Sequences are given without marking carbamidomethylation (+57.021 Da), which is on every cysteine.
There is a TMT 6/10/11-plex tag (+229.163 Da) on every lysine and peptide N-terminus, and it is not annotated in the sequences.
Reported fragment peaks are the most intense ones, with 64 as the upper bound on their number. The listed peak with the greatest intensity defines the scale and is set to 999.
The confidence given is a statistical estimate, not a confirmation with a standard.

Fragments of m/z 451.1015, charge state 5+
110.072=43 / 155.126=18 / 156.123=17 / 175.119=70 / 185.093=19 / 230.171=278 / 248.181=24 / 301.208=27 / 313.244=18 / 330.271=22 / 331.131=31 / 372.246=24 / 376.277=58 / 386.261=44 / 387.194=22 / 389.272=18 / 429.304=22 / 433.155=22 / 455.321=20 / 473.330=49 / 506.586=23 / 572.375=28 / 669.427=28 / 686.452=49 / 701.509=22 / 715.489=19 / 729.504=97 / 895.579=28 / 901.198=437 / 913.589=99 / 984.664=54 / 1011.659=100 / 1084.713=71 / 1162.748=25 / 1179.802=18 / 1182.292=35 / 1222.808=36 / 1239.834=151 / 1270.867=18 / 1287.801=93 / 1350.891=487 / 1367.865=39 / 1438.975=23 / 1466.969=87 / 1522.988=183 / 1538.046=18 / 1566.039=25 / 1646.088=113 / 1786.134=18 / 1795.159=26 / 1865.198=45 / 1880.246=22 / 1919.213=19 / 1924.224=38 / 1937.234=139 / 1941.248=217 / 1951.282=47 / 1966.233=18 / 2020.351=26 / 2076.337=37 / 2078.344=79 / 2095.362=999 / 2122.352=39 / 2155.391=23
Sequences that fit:
* AAKPSVPKVPKGR (0.99)
Formula: C92[13C]16H187N23[15N]4O23
Monoisotopic mass: 2250.4711 Da
Error: -0.0 ppm
Share of listed intensity explained: 27%
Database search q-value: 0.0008
Measured neutral mass: 2250.471 Da
Residues whose order the peaks leave open: P4-S5, P7-K8, P10-K11
Peak labels:
110.072=43 [none] / 155.126=18 [none] / 156.123=17 [none] / 175.119=70 [y1] / 185.093=19 [none] / 230.171=278 [tag ion] / 248.181=24 [none] / 301.208=27 [b1] / 313.244=18 [none] / 330.271=22 [none] / 331.131=31 [none] / 372.246=24 [b2] / 376.277=58 [none] / 386.261=44 [none] / 387.194=22 [none] / 389.272=18 [none] / 429.304=22 [none] / 433.155=22 [none] / 455.321=20 [none] / 473.330=49 [none] / 506.586=23 [none] / 572.375=28 [y3-NH3] / 669.427=28 [y4-NH3] / 686.452=49 [y4] / 701.509=22 [a3] / 715.489=19 [none] / 729.504=97 [b3] / 895.579=28 [b5-H2O] / 901.198=437 [none] / 913.589=99 [b5] / 984.664=54 [none] / 1011.659=100 [none] / 1084.713=71 [none] / 1162.748=25 [none] / 1179.802=18 [none] / 1182.292=35 [none] / 1222.808=36 [y7-NH3] / 1239.834=151 [y7] / 1270.867=18 [none] / 1287.801=93 [none] / 1350.891=487 [none] / 1367.865=39 [none] / 1438.975=23 [a8] / 1466.969=87 [b8] / 1522.988=183 [y10] / 1538.046=18 [a9] / 1566.039=25 [b9] / 1646.088=113 [none] / 1786.134=18 [none] / 1795.159=26 [none] / 1865.198=45 [none] / 1880.246=22 [y11] / 1919.213=19 [none] / 1924.224=38 [none] / 1937.234=139 [none] / 1941.248=217 [none] / 1951.282=47 [y12] / 1966.233=18 [none] / 2020.351=26 [b11] / 2076.337=37 [none] / 2078.344=79 [none] / 2095.362=999 [none] / 2122.352=39 [none] / 2155.391=23 [none]

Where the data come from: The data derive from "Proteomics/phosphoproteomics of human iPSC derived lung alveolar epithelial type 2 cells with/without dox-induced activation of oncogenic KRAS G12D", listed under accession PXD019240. The sample was prepared from Homo sapiens. Proteins were cut into peptides with trypsin. Tandem mass spectra were obtained on Q Exactive HF-X. Processing: isotope clusters collapsed and converted to charge 1; other peaks left as measured.